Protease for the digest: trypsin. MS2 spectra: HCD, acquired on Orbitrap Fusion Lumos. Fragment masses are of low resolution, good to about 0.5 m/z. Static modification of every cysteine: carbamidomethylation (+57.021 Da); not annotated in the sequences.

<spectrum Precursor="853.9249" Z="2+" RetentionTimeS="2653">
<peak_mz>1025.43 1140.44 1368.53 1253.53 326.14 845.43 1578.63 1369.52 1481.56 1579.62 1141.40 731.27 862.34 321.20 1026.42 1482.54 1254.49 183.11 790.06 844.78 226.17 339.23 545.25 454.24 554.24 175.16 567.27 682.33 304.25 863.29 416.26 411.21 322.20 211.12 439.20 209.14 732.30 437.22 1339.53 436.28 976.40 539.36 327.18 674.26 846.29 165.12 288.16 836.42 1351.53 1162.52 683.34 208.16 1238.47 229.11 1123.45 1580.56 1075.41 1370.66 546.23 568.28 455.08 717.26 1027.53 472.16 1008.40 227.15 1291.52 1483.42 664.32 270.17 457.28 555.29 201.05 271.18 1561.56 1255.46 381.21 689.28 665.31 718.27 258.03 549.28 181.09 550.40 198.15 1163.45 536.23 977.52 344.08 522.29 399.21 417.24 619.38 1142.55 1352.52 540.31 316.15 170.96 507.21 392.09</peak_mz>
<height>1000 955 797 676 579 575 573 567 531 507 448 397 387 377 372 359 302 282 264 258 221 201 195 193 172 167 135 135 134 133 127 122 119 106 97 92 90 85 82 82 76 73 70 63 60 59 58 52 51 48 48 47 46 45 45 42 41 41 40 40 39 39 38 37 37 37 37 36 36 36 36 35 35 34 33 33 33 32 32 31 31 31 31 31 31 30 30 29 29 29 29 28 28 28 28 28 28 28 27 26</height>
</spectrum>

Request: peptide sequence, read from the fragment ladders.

In neutral form, the 2+ precursor at m/z 853.9249 has a mass of 1705.835 Da.

y series from the C-terminal end, starting value H2O + H+ (19.018):
y1 175.16: +156.14 = R
y2 288.16: +113.00 = L/I
y3 416.26: +128.10 = K/Q
y4 545.25: +128.99 = E
y5 674.26: +129.01 = E
y6 731.27: +57.01 = G
y7 862.34: +131.07 = M
y8 1025.43: +163.09 = Y
y9 1140.44: +115.01 = D
y10 1253.53: +113.09 = L/I
y11 1368.53: +115.00 = D
y12 1481.56: +113.03 = L/I
y13 1578.63: +97.07 = P
What remains between the final y ion and the whole peptide (MH+)? 128.21 = K/Q

b series, read from the N-terminus, beginning at a proton (1.007):
b2 226.17: +225.16 = maybe K/Q + P; order not shown
b3 339.23: +113.06 = L/I
b4 454.24: +115.01 = D
b5 567.27: +113.03 = L/I
b6 682.33: +115.06 = D
b8 976.40: +294.07 = maybe F + F, or F + M(+15.99), or M + Y, or M(+15.99) + M(+15.99); order not shown
b ion 1162.52: +186.12 = maybe W, or A + D, or E + G, or S + V; order not shown
b ion 1291.52: +129.00 = E
What remains between the final b ion and the whole peptide (MH+, less water)? 397.31 = an unread stretch

With a calculated mass of 1705.835 Da, KPLDIDYMGEEQLR is the matched peptide. These steps cannot tell L from I or K from Q.

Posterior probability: 0.99
Interpreted peaks:
- y_1, 175.16
- a_2, 198.15
- b_2-H2O, 208.16
- b_2-NH3, 209.14
- b_2, 226.17
- y_2-H2O, 270.17
- y_2, 288.16
- b_3-H2O, 321.20
- b_3, 339.23
- y_3-NH3, 399.21
- y_3, 416.26
- y_3 M+1, 417.24
- b_4-H2O, 436.28
- b_4-NH3, 437.22
- b_4, 454.24
- b_4 M+1, 455.08
- a_5, 539.36
- y_4, 545.25
- y_4 M+1, 546.23
- b_5-H2O, 549.28
- b_5, 567.27
- b_5 M+1, 568.28
- b_6-H2O, 664.32
- y_5, 674.26
- b_6, 682.33
- b_6 M+1, 683.34
- y_6, 731.27
- y_6 M+1, 732.30
- y_13++, 790.06
- prec-H2O++, 844.78
- y_7, 862.34
- y_7 M+1, 863.29
- b_8, 976.40
- b_8 M+1, 977.52
- y_8-NH3, 1008.40
- y_8, 1025.43
- y_8 M+1, 1026.42
- y_9-NH3, 1123.45
- y_9, 1140.44
- y_9 M+1, 1141.40
- b_10, 1162.52
- b_10 M+1, 1163.45
- y_10, 1253.53
- y_10 M+1, 1254.49
- b_11, 1291.52
- y_11-NH3, 1351.53
- y_11-NH3 M+1, 1352.52
- y_11, 1368.53
- y_11 M+1, 1369.52
- y_12, 1481.56
- y_12 M+1, 1482.54
- y_13, 1578.63
- y_13 M+1, 1579.62